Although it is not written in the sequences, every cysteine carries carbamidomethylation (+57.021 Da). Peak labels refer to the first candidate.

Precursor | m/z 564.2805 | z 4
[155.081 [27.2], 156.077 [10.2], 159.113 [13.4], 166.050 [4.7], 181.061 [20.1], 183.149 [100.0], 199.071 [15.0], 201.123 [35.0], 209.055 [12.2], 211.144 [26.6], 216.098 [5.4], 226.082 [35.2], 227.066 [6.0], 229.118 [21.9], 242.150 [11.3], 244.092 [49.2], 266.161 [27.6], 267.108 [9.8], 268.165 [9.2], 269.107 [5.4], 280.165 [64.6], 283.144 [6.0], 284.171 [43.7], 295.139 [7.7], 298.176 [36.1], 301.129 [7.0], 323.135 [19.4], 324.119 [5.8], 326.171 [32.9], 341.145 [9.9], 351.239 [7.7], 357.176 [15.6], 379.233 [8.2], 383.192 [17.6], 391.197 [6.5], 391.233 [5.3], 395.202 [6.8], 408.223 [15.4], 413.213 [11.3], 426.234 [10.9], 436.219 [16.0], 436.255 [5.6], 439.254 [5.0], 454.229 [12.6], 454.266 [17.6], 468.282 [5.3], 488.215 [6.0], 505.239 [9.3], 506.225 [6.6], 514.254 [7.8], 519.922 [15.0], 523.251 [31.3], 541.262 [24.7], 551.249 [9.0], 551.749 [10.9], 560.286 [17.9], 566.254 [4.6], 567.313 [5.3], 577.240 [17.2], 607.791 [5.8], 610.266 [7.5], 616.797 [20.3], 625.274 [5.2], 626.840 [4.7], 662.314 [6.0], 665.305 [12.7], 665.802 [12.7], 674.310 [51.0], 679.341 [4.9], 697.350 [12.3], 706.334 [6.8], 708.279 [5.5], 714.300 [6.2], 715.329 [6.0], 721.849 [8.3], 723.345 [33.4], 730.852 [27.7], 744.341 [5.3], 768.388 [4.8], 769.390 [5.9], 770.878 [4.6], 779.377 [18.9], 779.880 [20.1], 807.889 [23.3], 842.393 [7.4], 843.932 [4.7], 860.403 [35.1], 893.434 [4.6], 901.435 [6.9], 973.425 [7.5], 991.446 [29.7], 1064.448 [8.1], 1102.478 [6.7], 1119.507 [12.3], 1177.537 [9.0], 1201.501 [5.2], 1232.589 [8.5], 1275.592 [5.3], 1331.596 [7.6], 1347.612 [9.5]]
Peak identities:
int(GP) 155.081
int(PI-CO) 183.149
int(IS) 201.123
int(PI) 211.144
a2 216.098
b2-H2O 226.082
b2-NH3 227.066
int(LD) 229.118
int(LQ) 242.150
b2 244.092
y2-H2O 266.161
int(EH) 267.108
int(GPL) 268.165
int(MH) 269.107
int(PIS-H2O) 280.165
y2 284.171
int(PIS) 298.176
int(HY) 301.129
b3-H2O 323.135
b3-NH3 324.119
int(PLD) 326.171
b3 341.145
int(DLQ) 357.176
int(GPLD) 383.192
y3-H2O 395.202
y3 413.213
a4 426.234
b4-H2O 436.219
int(PLDL) 439.254
b4 454.229
int(PISVG) 454.266
int(DLQM) 488.215
y12^3+ 519.922
b5-H2O 523.251
b5 541.262
y8-H2O^2+ 551.249
y8-H2O^2+ isotope 551.749
y4 560.286
int(PLDLQ) 567.313
int(HYFE) 577.240
y9-H2O^2+ 607.791
y9^2+ 616.797
y10-H2O^2+ 665.305
y10-NH3^2+ 665.802
y10^2+ 674.310
b7-H2O 679.341
b7 697.350
y11-H2O^2+ 721.849
y5 723.345
y11^2+ 730.852
y12^2+ 779.377
y12^2+ isotope 779.880
y13^2+ 807.889
y6-H2O 842.393
y6 860.403
y7-H2O 973.425
y7 991.446
y8-NH3 1102.478
y8 1119.507
y9 1232.589
y10 1347.612
First choice: ENPISVGPLDLQMHYFEHK 99%
Theoretical neutral mass: 2253.0888 Da | Precursor mass error: +1.8 ppm | Cleavages seen: 16 of 18 | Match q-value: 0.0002

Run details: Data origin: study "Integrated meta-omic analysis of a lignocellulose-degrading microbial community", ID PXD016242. Conditions of this sample: organism: SEM1b microbial consortium (Ruminiclostridium thermocellum, Coprothermobacter proteolyticus, Methanothermobacter thermautotrophicus and others); material: cells from culture; medium: spruce cellulose medium; time: 13 h. The peptides result from digestion with trypsin. Tandem mass spectra were obtained on Q Exactive by means of HCD fragmentation.